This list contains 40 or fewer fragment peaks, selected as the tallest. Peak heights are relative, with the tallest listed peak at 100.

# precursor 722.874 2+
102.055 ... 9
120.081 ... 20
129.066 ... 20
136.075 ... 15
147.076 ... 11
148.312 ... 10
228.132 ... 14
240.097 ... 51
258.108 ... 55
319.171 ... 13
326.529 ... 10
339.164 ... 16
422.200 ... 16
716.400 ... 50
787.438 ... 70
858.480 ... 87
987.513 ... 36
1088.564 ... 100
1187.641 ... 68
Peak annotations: 319.17 [y3 +SGR]; 716.40 [y7]; 787.44 [y8 +A]; 858.48 [y9 +A]; 987.51 [y10 +E]; 1088.56 [y11 +T]; 1187.64 [y12 +V]; 258.11 [b2 +EQ]; 240.10 [b2-H2O]; 339.16 [b3-H2O]; 102.06 [a1]; 228.13 [internal-QV]
First choice: EQVTEAAAQVVSGR
Confidence: very high
Modifications: none | Neutral mass: 1443.733 Da

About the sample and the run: Organism: Chlamydomonas reinhardtii. Sample conditions: material: soluble secretome of mating gametes; extract: SDS-PAGE gel slice, tryptic digest. Enzyme: trypsin. Data were collected on Orbitrap Fusion.